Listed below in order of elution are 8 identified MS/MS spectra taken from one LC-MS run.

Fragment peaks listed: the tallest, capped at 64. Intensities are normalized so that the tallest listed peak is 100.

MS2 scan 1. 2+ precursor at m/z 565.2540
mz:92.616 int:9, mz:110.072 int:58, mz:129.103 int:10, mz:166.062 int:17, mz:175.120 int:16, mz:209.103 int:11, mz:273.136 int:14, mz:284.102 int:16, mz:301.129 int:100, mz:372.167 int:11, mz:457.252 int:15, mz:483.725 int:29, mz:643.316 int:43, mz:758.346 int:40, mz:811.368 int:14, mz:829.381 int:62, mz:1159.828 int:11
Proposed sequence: YHAN(+0.98)GEPNAR
Reliability: 0.99
Competing matches: none close
Formula: C47H68N16O17 | Protein: M23 peptidase domain protein (MXAN_3554, Q1D6H6)
Peak annotations: 175.120 = y1 | 457.252 = y4 | 643.316 = y6 | 758.346 = y7 | 829.381 = y8 | 483.725 = y9++ | 301.129 = b2 | 372.167 = b3 | 811.368 = y8-H2O | 273.136 = a2 | 209.103 = internal HA | 110.072 = immonium H

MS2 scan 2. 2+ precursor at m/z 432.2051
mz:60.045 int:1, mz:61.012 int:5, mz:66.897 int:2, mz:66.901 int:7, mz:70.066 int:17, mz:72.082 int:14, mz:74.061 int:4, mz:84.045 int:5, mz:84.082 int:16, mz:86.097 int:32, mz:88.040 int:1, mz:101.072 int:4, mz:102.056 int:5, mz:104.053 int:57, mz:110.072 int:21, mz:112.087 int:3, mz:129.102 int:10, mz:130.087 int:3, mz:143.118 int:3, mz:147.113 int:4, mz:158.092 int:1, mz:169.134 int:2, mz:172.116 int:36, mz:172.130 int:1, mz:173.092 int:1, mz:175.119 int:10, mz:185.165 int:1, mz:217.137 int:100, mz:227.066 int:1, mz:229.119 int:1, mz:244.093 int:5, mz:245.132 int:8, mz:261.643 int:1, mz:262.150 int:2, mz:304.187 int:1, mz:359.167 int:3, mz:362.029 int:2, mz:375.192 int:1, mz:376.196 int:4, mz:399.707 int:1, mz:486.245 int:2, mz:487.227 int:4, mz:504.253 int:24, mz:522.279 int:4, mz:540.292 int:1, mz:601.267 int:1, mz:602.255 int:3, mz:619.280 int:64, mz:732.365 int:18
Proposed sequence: MIDQNSR
Reliability: 0.99
Competing matches: none close
Formula: C33H58N12O13S | Protein: FHA domain protein (MXAN_3104, Q1D7R6)
Peak annotations: 175.119 = y1 | 262.150 = y2 | 376.196 = y3 | 504.253 = y4 | 619.280 = y5 | 732.365 = y6 | 245.132 = b2 | 602.255 = b5 | 158.092 = y1-NH3 | 359.167 = y3-NH3 | 486.245 = y4-H2O | 487.227 = y4-NH3 | 601.267 = y5-H2O | 217.137 = a2 | 229.119 = internal ID | 244.093 = internal DQ | 60.045 = immonium S | 84.045 = immonium Q-NH3 | 86.097 = immonium L/I | 88.040 = immonium D | 101.072 = immonium Q | 104.053 = immonium M | 112.087 = immonium R-NH3

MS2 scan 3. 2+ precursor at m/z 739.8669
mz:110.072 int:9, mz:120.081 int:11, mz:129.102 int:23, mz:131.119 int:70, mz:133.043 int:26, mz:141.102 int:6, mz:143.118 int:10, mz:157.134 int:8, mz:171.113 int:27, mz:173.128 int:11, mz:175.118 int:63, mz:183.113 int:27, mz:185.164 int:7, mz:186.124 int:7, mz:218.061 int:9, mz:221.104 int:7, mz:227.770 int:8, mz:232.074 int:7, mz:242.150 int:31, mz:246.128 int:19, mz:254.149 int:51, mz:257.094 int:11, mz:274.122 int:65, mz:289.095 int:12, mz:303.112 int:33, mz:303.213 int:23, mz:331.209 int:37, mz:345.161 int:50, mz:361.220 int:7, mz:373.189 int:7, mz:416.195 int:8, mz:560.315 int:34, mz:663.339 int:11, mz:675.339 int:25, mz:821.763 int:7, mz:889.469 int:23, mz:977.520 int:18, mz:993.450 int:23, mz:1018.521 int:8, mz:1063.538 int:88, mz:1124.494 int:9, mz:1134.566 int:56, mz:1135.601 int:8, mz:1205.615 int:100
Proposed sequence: LC(+57.02)AASSTLN(+0.98)AQSVR
Reliability: 0.99
Competing matches: none close
Formula: C59H103N19O23S | Protein: Aminopeptidase (MXAN_1197, Q1DD17)
Peak annotations: 175.118 = y1 | 361.220 = y3 | 560.315 = y5 | 675.339 = y6 | 889.469 = y8 | 1063.538 = y10 | 1134.566 = y11 | 1205.615 = y12 | 274.122 = b2 | 345.161 = b3 | 416.195 = b4 | 246.128 = a2 | 232.074 = internal C(+57.02)A | 303.112 = internal C(+57.02)AA | 133.043 = immonium C(cam)

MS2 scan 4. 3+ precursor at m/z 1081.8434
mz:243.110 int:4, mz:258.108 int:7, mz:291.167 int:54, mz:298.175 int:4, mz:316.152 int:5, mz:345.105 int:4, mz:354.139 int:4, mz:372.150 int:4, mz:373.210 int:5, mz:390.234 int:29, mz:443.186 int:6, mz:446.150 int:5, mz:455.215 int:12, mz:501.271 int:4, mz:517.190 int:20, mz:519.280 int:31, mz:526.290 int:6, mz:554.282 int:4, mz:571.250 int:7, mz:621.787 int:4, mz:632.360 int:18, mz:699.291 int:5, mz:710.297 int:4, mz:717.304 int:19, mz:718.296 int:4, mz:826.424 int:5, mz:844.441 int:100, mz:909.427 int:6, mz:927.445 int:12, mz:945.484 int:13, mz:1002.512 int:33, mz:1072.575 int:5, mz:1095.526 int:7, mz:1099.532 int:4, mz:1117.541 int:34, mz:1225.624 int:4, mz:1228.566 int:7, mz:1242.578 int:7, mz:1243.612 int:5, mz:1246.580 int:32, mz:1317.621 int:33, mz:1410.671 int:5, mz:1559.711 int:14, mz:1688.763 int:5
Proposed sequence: TVATDNDPISVELAQENQAEN(+0.98)GTPDIEVSGK via the M+1 peak
Reliability: 0.90
Competing matches: none close
Formula: C134H216N36O57 | Protein: Ribosomal protein L11 methyltransferase (prmA, Q1DD74)
Peak annotations: 291.167 = y3 | 390.234 = y4 | 519.280 = y5 | 632.360 = y6 | 844.441 = y8 | 945.484 = y9 | 1002.512 = y10 | 1117.541 = y11 | 1246.580 = y12 | 1317.621 = y13 | 1559.711 = y15 | 1688.763 = y16 | 373.210 = b4 | 717.304 = b7 | 927.445 = b9 | 1242.578 = b12 | 501.271 = y5-H2O | 826.424 = y8-H2O | 1099.532 = y11-H2O | 1228.566 = y12-H2O | 699.291 = b7-H2O | 909.427 = b9-H2O | 1095.526 = b11-H2O | 243.110 = internal NQ | 258.108 = internal QE | 298.175 = internal PIS | 316.152 = internal SVE | 345.105 = internal DND | 354.139 = internal QEN-H2O | 372.150 = internal QEN | 443.186 = internal AQEN | 446.150 = internal TDND | 455.215 = internal PDIE | 526.290 = internal PISVE | 554.282 = internal PDIEV

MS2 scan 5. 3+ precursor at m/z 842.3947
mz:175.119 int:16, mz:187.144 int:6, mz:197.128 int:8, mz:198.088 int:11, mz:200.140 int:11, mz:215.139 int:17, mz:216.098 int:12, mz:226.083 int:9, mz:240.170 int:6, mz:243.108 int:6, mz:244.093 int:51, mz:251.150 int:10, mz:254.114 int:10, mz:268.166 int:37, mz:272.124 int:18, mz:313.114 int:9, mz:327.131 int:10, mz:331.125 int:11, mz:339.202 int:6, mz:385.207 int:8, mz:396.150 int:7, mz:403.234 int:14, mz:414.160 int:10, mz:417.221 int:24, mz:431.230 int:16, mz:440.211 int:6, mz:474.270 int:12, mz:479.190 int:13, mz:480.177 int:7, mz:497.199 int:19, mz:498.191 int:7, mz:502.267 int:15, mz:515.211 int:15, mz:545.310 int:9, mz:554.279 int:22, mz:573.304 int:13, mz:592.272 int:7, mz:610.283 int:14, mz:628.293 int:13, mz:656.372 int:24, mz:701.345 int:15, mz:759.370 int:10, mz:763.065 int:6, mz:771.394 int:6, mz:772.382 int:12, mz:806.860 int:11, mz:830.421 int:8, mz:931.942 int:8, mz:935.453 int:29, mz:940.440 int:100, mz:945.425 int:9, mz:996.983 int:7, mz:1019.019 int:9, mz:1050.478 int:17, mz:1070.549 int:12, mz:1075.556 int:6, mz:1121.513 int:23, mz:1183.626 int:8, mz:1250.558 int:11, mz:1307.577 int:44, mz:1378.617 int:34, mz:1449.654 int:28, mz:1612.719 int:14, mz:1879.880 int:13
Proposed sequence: N(+0.98)QSTTIPGLYAAGEADYAFHGANR
Reliability: 0.90
Competing matches: NQ(+0.98)STTIPGLYAAGEADYAFHGANR (confidence 0.05)
Localization is not certain.
Formula: C110H161N31O38 | Protein: succinate dehydrogenase (sdhA, Q1D6J1)
Peak annotations for the first candidate: 175.119 = y1 | 417.221 = y4 | 554.279 = y5 | 701.345 = y6 | 772.382 = y7 | 935.453 = y8 | 1050.478 = y9 | 1121.513 = y10 | 1250.558 = y11 | 1307.577 = y12 | 1378.617 = y13 | 1449.654 = y14 | 1612.719 = y15 | 806.860 = y15++ | 1879.880 = y18 | 940.440 = y18++ | 996.983 = y19++ | 244.093 = b2 | 331.125 = b3 | 226.083 = b2-H2O | 313.114 = b3-H2O | 414.160 = b4-H2O | 515.211 = b5-H2O | 628.293 = b6-H2O | 216.098 = a2 | 187.144 = internal TI-CO | 197.128 = internal TI-H2O | 215.139 = internal TI | 243.108 = internal GAN | 268.166 = internal IPG | 431.230 = internal PGLY | 502.267 = internal PGLYA | 573.304 = internal PGLYAA

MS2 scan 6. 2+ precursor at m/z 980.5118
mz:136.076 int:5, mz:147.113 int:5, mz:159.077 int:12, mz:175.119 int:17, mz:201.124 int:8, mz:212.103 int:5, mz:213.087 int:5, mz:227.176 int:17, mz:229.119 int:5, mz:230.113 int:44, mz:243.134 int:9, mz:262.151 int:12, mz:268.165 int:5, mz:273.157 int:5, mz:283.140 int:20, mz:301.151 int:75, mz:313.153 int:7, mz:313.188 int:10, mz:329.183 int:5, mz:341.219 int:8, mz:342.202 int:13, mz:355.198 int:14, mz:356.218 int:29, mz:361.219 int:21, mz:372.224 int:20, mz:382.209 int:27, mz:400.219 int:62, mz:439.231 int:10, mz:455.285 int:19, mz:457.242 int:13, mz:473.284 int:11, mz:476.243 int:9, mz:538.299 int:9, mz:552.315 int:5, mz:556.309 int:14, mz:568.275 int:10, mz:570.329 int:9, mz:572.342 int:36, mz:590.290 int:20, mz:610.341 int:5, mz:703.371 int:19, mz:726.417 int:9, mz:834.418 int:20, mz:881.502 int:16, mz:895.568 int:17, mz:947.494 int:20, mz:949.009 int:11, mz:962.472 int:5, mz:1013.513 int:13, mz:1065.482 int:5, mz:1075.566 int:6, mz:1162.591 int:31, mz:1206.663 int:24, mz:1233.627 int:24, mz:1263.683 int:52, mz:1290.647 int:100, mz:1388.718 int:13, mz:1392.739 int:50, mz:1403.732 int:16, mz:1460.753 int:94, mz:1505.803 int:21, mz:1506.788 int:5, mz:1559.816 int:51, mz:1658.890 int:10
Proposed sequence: SAAAVVGLGASQLMLNDVSR via the M+1 peak
Reliability: 0.90
Competing matches: none close
Formula: C82H143N25O28S | Protein: Tetratricopeptide repeat protein (MXAN_2979, Q1D835)
Peak annotations: 175.119 = y1 | 262.151 = y2 | 361.219 = y3 | 476.243 = y4 | 590.290 = y5 | 703.371 = y6 | 834.418 = y7 | 947.494 = y8 | 1075.566 = y9 | 1162.591 = y10 | 1233.627 = y11 | 1290.647 = y12 | 1403.732 = y13 | 1460.753 = y14 | 1559.816 = y15 | 1658.890 = y16 | 159.077 = b2 | 230.113 = b3 | 301.151 = b4 | 400.219 = b5 | 556.309 = b7 | 726.417 = b9 | 212.103 = b3-H2O | 283.140 = b4-H2O | 382.209 = b5-H2O | 538.299 = b7-H2O | 273.157 = a4 | 372.224 = a5 | 313.188 = internal AAAV | 329.183 = internal SQL | 341.219 = internal AAVV

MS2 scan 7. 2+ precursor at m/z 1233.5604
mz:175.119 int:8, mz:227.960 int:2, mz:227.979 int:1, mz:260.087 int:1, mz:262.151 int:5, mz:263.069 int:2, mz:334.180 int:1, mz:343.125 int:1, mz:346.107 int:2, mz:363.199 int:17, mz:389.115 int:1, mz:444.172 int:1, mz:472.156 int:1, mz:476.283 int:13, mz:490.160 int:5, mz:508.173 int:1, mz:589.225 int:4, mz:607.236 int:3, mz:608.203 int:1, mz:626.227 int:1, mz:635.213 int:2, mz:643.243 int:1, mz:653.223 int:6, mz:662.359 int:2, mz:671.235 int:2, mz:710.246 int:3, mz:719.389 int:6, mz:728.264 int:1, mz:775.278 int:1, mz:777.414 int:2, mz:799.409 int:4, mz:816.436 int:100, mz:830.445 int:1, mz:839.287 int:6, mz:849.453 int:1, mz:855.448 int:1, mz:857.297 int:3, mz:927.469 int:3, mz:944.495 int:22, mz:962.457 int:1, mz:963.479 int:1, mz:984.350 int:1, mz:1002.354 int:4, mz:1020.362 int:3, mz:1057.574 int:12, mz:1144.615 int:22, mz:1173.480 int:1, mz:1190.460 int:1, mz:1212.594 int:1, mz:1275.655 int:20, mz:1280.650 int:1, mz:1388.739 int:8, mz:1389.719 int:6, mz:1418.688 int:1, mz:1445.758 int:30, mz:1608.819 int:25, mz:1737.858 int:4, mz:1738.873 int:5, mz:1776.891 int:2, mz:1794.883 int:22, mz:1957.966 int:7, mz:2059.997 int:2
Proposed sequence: GSDM(+15.99)TYGEYGLMSLQPGWITSR via the M+1 peak
Reliability: 0.99
Competing matches: none close
Formula: C107H161N27O36S2 | Protein: Large ribosomal subunit protein uL16 (rplP, Q1D768)
Peak annotations: 175.119 = y1 | 262.151 = y2 | 363.199 = y3 | 476.283 = y4 | 662.359 = y5 | 719.389 = y6 | 816.436 = y7 | 944.495 = y8 | 1057.574 = y9 | 1144.615 = y10 | 1275.655 = y11 | 1388.739 = y12 | 1445.758 = y13 | 1608.819 = y14 | 1737.858 = y15 | 1794.883 = y16 | 1957.966 = y17 | 260.087 = b3 | 508.173 = b5 | 671.235 = b6 | 728.264 = b7 | 857.297 = b8 | 1020.362 = b9 | 1190.460 = b11 | 799.409 = y7-NH3 | 927.469 = y8-NH3 | 1776.891 = y16-H2O | 343.125 = b4-CH4SO | 389.115 = b4-H2O | 444.172 = b5-CH4SO | 490.160 = b5-H2O | 607.236 = b6-CH4SO | 653.223 = b6-H2O | 710.246 = b7-H2O | 839.287 = b8-H2O | 1002.354 = b9-H2O | 643.243 = a6 | 263.069 = internal DM(+15.99) | 1738.873 = y15 M+1

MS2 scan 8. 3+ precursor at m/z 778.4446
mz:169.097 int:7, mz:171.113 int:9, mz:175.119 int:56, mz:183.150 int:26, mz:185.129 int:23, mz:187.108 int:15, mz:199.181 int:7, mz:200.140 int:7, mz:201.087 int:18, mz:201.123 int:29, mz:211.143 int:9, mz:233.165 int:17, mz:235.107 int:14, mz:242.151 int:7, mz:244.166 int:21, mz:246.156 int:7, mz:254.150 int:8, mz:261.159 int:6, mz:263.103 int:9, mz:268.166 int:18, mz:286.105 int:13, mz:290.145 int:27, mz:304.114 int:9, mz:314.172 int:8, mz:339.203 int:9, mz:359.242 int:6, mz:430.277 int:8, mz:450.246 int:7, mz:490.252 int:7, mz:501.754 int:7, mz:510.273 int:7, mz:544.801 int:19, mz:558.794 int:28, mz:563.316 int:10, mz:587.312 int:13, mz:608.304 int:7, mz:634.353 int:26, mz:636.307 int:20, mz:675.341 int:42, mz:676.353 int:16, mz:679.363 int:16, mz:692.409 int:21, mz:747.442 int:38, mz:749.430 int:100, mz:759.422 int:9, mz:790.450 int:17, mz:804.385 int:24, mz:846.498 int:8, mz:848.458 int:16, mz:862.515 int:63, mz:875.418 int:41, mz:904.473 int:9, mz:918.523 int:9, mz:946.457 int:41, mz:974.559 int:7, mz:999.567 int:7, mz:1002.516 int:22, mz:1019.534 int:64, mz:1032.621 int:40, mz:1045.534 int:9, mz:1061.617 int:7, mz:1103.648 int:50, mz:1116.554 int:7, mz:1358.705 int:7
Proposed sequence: LAAGVAHEVGNPLAGILGYVALAR via the M+1 peak
Reliability: 0.99
Competing matches: none close
Formula: C106H174N30O29 | Protein: histidine kinase (pilS2, Q306N8)
Peak annotations: 175.119 = y1 | 246.156 = y2 | 359.242 = y3 | 430.277 = y4 | 692.409 = y6 | 749.430 = y7 | 862.515 = y8 | 1032.621 = y10 | 1103.648 = y11 | 185.129 = b2 | 848.458 = b9 | 1019.534 = b11 | 510.273 = b11++ | 558.794 = b12++ | 679.363 = b15++ | 501.754 = b11-NH3++ | 171.113 = internal VA | 183.150 = internal PL-CO | 211.143 = internal PL | 242.151 = internal LAG | 339.203 = internal PLAG

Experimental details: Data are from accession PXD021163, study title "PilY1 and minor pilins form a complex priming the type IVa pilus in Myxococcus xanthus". Organism: Myxococcus xanthus DK 1622. Sample details: strain: DK1622 derivative. Digestion: trypsin. Instrument | Q Exactive.